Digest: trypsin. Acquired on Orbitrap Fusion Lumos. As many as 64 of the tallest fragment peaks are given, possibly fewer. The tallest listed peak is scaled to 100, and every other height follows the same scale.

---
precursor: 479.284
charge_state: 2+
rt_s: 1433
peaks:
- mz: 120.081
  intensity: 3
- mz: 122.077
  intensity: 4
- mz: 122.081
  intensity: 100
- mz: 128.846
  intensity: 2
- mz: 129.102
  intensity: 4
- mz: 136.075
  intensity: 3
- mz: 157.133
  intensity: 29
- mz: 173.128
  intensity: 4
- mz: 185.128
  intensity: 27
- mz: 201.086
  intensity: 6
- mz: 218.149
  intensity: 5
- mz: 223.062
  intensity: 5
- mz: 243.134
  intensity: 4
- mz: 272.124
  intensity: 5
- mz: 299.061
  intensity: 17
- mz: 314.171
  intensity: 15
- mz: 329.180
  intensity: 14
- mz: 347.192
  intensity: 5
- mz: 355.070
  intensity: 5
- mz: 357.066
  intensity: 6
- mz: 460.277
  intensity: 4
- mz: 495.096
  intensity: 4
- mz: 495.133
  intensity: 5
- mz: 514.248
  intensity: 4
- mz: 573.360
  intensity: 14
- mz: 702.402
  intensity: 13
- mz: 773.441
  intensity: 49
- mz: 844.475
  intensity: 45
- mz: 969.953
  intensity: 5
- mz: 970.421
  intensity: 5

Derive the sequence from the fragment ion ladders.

Precursor neutral mass is 956.553 Da (m/z 479.284, charge state 2+).

From a start of water plus a proton (19.018), the y ions read from the C-terminal end:
y2 218.149: +199.131 = a gap that could be A + K
y3 347.192: +129.043 = E
y4 460.277: +113.085 = L/I
y5 573.360: +113.083 = L/I
y6 702.402: +129.042 = E
y7 773.441: +71.039 = A
y8 844.475: +71.034 = A
Subtracting the last y ion from MH+: 113.09 = L/I

Together the steps give LAAELLE<199.131>, with each open stretch written as its mass. L = Leu or Ile.

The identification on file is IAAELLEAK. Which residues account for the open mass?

199.131 Da is AK, whose residues add up to 199.132.
Calculated mass 956.554 Da; observed 956.553 Da.

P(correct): 99%
Peaks accounted for: 773.441: y7, 844.475: y8, 157.133: a2, 185.128: b2, 314.171: int AEL, 573.360: y5, 329.180: y3-H2O, 702.402: y6, 201.086: int AE, 218.149: y2, 272.124: int AAE, 347.192: y3, 243.134: int EL, 129.102: y1-H2O, 460.277: y4